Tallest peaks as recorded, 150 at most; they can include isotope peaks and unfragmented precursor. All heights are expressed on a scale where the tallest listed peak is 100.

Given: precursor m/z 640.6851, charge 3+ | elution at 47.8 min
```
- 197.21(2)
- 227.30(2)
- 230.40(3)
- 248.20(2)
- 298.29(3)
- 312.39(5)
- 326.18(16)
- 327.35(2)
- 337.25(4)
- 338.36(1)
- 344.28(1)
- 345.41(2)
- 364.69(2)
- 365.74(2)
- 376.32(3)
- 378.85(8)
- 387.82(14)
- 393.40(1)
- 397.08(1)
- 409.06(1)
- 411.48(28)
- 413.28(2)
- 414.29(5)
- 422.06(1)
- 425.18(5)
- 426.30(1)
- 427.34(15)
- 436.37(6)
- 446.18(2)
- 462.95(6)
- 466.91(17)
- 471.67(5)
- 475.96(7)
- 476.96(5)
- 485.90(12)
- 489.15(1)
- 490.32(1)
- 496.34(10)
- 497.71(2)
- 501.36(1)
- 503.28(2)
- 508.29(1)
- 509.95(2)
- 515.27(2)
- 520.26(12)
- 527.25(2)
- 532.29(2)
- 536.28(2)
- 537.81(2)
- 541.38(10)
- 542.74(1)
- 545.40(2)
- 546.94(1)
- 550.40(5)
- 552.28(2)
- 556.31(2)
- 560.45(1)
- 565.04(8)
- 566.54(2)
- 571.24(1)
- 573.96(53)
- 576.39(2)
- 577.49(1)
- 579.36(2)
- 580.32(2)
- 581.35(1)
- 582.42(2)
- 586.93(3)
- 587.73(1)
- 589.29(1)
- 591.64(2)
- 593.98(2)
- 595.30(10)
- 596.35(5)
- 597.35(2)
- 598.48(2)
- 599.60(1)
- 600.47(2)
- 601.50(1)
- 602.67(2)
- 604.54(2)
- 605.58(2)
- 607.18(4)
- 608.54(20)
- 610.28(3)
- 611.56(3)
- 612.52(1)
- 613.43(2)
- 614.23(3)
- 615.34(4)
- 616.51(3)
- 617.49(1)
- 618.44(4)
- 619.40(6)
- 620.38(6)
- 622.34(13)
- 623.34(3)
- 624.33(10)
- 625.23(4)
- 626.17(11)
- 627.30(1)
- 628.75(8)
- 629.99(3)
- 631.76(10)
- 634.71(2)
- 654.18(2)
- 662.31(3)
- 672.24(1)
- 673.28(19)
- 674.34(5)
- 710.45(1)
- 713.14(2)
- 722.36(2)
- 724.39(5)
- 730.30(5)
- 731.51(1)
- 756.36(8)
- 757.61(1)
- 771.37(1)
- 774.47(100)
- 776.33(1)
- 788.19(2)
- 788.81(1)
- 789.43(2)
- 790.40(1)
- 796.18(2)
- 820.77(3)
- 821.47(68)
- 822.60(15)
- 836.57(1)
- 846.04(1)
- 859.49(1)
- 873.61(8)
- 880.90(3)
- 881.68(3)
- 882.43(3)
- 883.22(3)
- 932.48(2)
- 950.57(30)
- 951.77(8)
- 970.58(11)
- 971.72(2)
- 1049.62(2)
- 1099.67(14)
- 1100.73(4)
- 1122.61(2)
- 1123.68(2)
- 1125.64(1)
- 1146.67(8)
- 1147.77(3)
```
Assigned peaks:
* 387.82 = b5++
* 411.48 = y7++
* 466.91 = y8-H2O++
* 475.96 = y8++
* 485.90 = b7++
* 496.34 = y4
* 503.28 = b3
* 541.38 = b8-H2O++
* 550.40 = b8++
* 573.96 = y10++
* 595.30 = y5
* 596.35 = y5 M+1
* 624.33 = y11++
* 673.28 = b4
* 674.34 = b4 M+1
* 724.39 = y6
* 756.36 = b5-H2O
* 774.47 = b5
* 821.47 = y7
* 822.60 = y7 M+1
* 873.61 = b14++
* 950.57 = y8
* 970.58 = b7
* 971.72 = b7 M+1
* 1099.67 = b8
* 1100.73 = b8 M+1
* 1146.67 = y10
* 1147.77 = y10 M+1
Leading candidate: [+229.1629]-DTGK[+42.0106]TPVEPEVAIHR, probability 99%
Modifications: a TMT 6/10/11-plex tag on the N-terminus and acetylation on K4
Molecular formula: C81[13C]4H139N22[15N]O27
Protein match: Small ribosomal subunit protein uS10 (RPS20, P60866)
Location: 5-19
Taxon: Homo sapiens
Stretches of unproven order: D1-G3, P6-V7, A12-H14

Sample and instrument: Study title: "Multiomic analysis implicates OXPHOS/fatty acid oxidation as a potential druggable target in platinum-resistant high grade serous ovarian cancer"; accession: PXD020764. Taxonomy: Homo sapiens. Conditions of this sample: material: cells; health: high grade serous ovarian cancer; extract: acetyl-lysine peptide enrichment (acetylome); multiplexed conditions: cell line pairs (platinum-sensitive and resistant), carboplatin 8 h, 24 h or vehicle, plus bridge channel. Enzyme used for proteolysis: trypsin. Precursors were fragmented using CID; instrument: Orbitrap Fusion. Fragment masses are of low resolution, good to about 0.5 m/z.